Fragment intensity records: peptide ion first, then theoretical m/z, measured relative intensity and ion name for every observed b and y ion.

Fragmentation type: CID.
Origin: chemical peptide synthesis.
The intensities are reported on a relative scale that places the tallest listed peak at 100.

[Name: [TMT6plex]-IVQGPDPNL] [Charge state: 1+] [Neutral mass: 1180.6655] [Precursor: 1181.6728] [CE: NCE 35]
Mass | norm. int. | ion
:-: | :-: | :-:
343.198 | 3 | y3
442.323 | 4 | b2
570.381 | 11 | b3
612.299 | 3 | y6
627.403 | 6 | b4
740.357 | 2 | y7
839.426 | 100 | y8
1050.578 | 7 | b8

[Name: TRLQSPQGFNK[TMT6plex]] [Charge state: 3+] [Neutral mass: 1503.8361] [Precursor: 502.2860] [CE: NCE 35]
Mass | norm. int. | ion
:-: | :-: | :-:
245.663 | 5 | y2++
258.156 | 5 | b2
319.197 | 15 | y3++
342.195 | 3 | b6++
347.708 | 14 | y4++
371.240 | 7 | b3
376.276 | 33 | y1
406.225 | 18 | b7++
411.737 | 3 | y5++
434.735 | 25 | b8++
460.264 | 48 | y6++
490.319 | 100 | y2
503.780 | 1 | y7++
508.270 | 46 | b9++
565.291 | 39 | b10++
567.809 | 5 | y8++
586.331 | 29 | b5
624.351 | 10 | y9++
637.387 | 17 | y3
683.383 | 1 | b6
694.409 | 24 | y4
702.401 | 3 | y10++
811.442 | 15 | b7
822.467 | 2 | y5
868.464 | 9 | b8
1015.532 | 2 | b9

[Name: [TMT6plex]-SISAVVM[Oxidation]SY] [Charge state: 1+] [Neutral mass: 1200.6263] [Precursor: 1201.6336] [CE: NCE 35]
Mass | norm. int. | ion
:-: | :-: | :-:
430.286 | 10 | b2
515.217 | 1 | y4
517.318 | 16 | b3
588.355 | 42 | b4
687.424 | 93 | b5
786.492 | 100 | b6
885.439 | 1 | y8
933.528 | 43 | b7
1020.560 | 52 | b8

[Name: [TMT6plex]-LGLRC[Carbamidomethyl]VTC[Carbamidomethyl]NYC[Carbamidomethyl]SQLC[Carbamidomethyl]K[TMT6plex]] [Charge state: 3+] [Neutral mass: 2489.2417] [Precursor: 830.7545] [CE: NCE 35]
Mass | norm. int. | ion
:-: | :-: | :-:
268.657 | 5 | y2++
343.254 | 12 | b1
376.276 | 90 | y1
400.276 | 2 | b2
415.249 | 12 | b5++
464.784 | 7 | b6++
512.759 | 5 | y6++
513.360 | 12 | b3
515.307 | 17 | b7++
536.306 | 76 | y2
594.291 | 7 | y7++
595.323 | 5 | b8++
649.390 | 79 | y3
651.313 | 12 | y8++
652.344 | 67 | b9++
669.461 | 7 | b4
731.328 | 14 | y9++
733.876 | 43 | b10++
777.449 | 40 | y4
781.852 | 17 | y10++
813.891 | 90 | b11++
857.407 | 31 | b12++
864.481 | 76 | y5
911.401 | 12 | y12++
921.437 | 100 | b13++
928.560 | 14 | b6
977.979 | 43 | b14++
989.452 | 5 | y13++
1024.512 | 45 | y6
1029.608 | 5 | b7
1045.994 | 7 | y14++
1057.994 | 71 | b15++
1074.505 | 29 | y15++
1187.575 | 24 | y7
1189.638 | 5 | b8
1301.618 | 5 | y8
1303.681 | 14 | b9
1466.745 | 10 | b10
1562.696 | 2 | y10

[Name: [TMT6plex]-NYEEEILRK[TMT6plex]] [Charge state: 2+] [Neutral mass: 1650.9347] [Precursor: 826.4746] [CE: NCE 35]
Mass | norm. int. | ion
:-: | :-: | :-:
344.213 | 37 | b1
376.276 | 100 | y1
379.776 | 5 | y4++
444.297 | 16 | y5++
507.276 | 28 | b2
508.819 | 42 | y6++
532.377 | 19 | y2
573.340 | 12 | y7++
636.319 | 84 | b3
638.840 | 56 | b8++
645.461 | 23 | y3
654.872 | 12 | y8++
758.545 | 84 | y4
765.362 | 72 | b4
887.588 | 60 | y5
894.404 | 72 | b5
1007.488 | 30 | b6
1016.630 | 70 | y6
1120.572 | 30 | b7
1145.673 | 33 | y7
1276.673 | 72 | b8
1308.736 | 42 | y8

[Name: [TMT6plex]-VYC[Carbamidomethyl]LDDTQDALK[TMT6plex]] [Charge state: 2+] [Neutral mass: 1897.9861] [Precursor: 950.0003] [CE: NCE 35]
Mass | norm. int. | ion
:-: | :-: | :-:
329.239 | 15 | b1
376.276 | 34 | y1
489.360 | 12 | y2
492.302 | 15 | b2
560.397 | 93 | y3
624.338 | 7 | y9++
652.333 | 24 | b3
675.424 | 15 | y4
765.417 | 14 | b4
785.885 | 3 | y11++
803.482 | 8 | y5
880.444 | 77 | b5
904.530 | 100 | y6
995.471 | 93 | b6
1019.557 | 60 | y7
1096.518 | 8 | b7
1134.584 | 22 | y8
1224.577 | 9 | b8
1247.668 | 14 | y9
1339.604 | 82 | b9
1407.699 | 16 | y10
1410.641 | 16 | b10
1523.725 | 19 | b11
1570.762 | 28 | y11

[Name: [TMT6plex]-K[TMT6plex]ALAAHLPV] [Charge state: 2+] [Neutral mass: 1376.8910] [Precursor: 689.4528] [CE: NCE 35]
Mass | norm. int. | ion
:-: | :-: | :-:
215.139 | 1 | y2
457.315 | 2 | b5++
525.845 | 48 | b6++
582.387 | 100 | b7++
630.913 | 5 | b8++
658.465 | 2 | b2
842.586 | 1 | b4
913.624 | 2 | b5
1050.682 | 2 | b6
1163.766 | 3 | b7

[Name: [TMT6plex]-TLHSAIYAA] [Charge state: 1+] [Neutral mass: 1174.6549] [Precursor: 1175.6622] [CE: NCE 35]
Mass | norm. int. | ion
:-: | :-: | :-:
444.302 | 7 | b2
581.361 | 17 | b3
668.393 | 21 | b4
732.367 | 7 | y7
739.430 | 55 | b5
845.452 | 4 | y8
852.514 | 100 | b6
1015.577 | 96 | b7
1086.615 | 98 | b8

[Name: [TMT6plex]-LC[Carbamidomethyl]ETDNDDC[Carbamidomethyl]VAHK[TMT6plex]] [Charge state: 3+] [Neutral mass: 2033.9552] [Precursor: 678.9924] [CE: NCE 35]
Mass | norm. int. | ion
:-: | :-: | :-:
257.171 | 25 | y2++
292.690 | 18 | y3++
342.224 | 6 | y4++
343.254 | 11 | b1
376.276 | 70 | y1
422.239 | 39 | y5++
479.753 | 52 | y6++
503.285 | 10 | b2
513.335 | 100 | y2
537.266 | 6 | y7++
584.372 | 92 | y3
594.287 | 49 | y8++
632.328 | 32 | b3
651.801 | 4 | y9++
683.440 | 4 | y4
702.325 | 8 | y10++
733.375 | 20 | b4
766.846 | 1 | y11++
830.351 | 30 | b12++
843.471 | 5 | y5
846.861 | 8 | y12++
848.402 | 42 | b5
958.498 | 3 | y6
962.445 | 8 | b6
1077.472 | 29 | b7
1187.568 | 1 | y8
1192.499 | 32 | b8
1352.530 | 13 | b9
1451.598 | 10 | b10
1522.635 | 17 | b11

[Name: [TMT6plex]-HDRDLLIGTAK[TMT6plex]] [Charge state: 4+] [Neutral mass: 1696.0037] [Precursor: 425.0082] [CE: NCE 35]
Mass | norm. int. | ion
:-: | :-: | :-:
184.118 | 4 | b1++
224.160 | 3 | y2++
274.684 | 2 | y3++
303.195 | 2 | y4++
319.682 | 1 | b3++
327.189 | 2 | b6+++
359.737 | 2 | y5++
364.884 | 3 | b7+++
376.276 | 76 | y1
377.196 | 20 | b4++
383.891 | 4 | b8+++
416.279 | 22 | y6++
417.573 | 8 | b9+++
433.738 | 8 | b5++
441.252 | 25 | b10+++
447.313 | 11 | y2
482.256 | 8 | b2
490.280 | 100 | b6++
530.334 | 1 | y8++
546.822 | 81 | b7++
548.361 | 9 | y3
575.333 | 48 | b8++
605.382 | 4 | y4
625.856 | 8 | b9++
979.552 | 1 | b6

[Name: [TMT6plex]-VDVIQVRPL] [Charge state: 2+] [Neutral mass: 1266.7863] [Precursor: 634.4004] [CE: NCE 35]
Mass | norm. int. | ion
:-: | :-: | :-:
229.155 | 7 | y2
329.239 | 10 | b1
385.256 | 2 | y3
444.266 | 49 | b2
484.324 | 5 | y4
520.327 | 100 | b7++
543.334 | 18 | b3
568.853 | 3 | b8++
612.383 | 7 | y5
656.418 | 14 | b4
725.467 | 13 | y6
784.477 | 22 | b5
824.535 | 45 | y7
883.545 | 11 | b6
939.562 | 25 | y8
1039.646 | 3 | b7

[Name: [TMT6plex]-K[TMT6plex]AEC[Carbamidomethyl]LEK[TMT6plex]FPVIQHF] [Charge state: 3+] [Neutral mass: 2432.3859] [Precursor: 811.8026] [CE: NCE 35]
Mass | norm. int. | ion
:-: | :-: | :-:
303.145 | 9 | y2
329.736 | 2 | b2++
394.258 | 2 | b3++
431.204 | 2 | y3
444.242 | 4 | y7++
474.273 | 4 | b4++
544.288 | 4 | y4
587.428 | 5 | b1
595.336 | 4 | b6++
622.871 | 5 | y8++
643.356 | 20 | y5
658.465 | 2 | b2
687.393 | 1 | y9++
740.409 | 9 | y6
743.935 | 2 | y10++
773.965 | 22 | b7++
787.508 | 5 | b3
847.499 | 39 | b8++
887.477 | 4 | y7
888.471 | 2 | y12++
896.026 | 5 | b9++
923.990 | 2 | y13++
945.560 | 34 | b10++
1002.102 | 29 | b11++
1060.623 | 2 | b5
1066.131 | 100 | b12++
1134.661 | 6 | b13++
1189.665 | 2 | b6

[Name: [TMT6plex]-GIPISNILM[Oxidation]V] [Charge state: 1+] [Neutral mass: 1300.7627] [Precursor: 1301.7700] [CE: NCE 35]
Mass | norm. int. | ion
:-: | :-: | :-:
400.276 | 10 | b2
497.328 | 4 | b3
610.413 | 20 | b4
692.365 | 2 | y6
697.445 | 12 | b5
811.488 | 41 | b6
902.502 | 41 | y8
924.572 | 87 | b7
1015.586 | 3 | y9
1037.656 | 100 | b8
1184.691 | 54 | b9